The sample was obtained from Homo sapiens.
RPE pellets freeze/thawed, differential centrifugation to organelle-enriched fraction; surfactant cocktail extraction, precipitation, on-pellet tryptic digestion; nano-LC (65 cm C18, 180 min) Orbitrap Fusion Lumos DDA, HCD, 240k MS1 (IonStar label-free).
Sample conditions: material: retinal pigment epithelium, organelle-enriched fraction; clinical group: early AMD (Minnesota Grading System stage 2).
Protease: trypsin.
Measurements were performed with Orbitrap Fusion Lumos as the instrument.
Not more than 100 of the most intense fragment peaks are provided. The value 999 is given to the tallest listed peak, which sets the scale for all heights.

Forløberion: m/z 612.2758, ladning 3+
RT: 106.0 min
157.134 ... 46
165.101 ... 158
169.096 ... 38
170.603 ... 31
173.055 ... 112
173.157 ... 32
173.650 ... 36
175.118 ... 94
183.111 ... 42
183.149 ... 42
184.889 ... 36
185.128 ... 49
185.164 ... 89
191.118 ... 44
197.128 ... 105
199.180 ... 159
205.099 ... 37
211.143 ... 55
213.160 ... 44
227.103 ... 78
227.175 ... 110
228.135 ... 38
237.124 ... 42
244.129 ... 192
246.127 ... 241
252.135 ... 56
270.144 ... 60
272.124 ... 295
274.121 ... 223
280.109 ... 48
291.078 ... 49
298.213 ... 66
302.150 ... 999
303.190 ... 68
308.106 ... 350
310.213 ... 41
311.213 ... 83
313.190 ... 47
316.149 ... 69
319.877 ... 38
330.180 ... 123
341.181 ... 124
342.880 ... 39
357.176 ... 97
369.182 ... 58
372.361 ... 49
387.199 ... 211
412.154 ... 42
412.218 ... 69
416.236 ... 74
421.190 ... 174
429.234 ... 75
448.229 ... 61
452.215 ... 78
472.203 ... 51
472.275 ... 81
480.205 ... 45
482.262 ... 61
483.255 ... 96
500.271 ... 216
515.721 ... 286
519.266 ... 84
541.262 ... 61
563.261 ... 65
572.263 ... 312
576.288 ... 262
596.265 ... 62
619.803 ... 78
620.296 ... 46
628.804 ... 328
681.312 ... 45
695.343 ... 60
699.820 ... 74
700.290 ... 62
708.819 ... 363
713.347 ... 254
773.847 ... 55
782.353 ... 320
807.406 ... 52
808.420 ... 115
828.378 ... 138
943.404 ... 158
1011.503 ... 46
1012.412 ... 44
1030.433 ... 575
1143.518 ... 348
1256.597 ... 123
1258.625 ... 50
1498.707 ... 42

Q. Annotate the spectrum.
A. 1030.433 (y9) | 708.819 (y12^2) | 308.106 (internal FC(+57.02)) | 1143.518 (y10) | 628.804 (y11^2) | 782.353 (y13^2) | 572.263 (y10^2) | 272.124 (b3) | 515.721 (y9^2) | 576.288 (y5) | 713.347 (y6) | 246.127 (internal C(+57.02)L-28) | 274.121 (internal C(+57.02)L) | 244.129 (a3) | 421.190 (internal FC(+57.02)L) | 199.180 (internal LL-28) | 943.404 (y8) | 828.378 (y7) | 1256.597 (y11) | 173.055 (b2) | 227.175 (internal LL) | 357.176 (y6^2) | 175.118 (y1) | 519.266 (y4) | 619.803 (y11-18^2) | 429.234 (internal LLSD) | 699.820 (y12-18^2) | 316.149 (internal LSD) | 563.261 (y10-18^2) | 448.229 (y3) | 695.343 (y6-18) | 773.847 (y13-17^2) | 472.203 (y8^2) | 280.109 (internal FC(+57.02)-28) | 620.296 (y11-17^2) | 1012.412 (y9-18)

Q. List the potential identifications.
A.
- DGVFC(+57.02)LLSDDHGASWR (secure)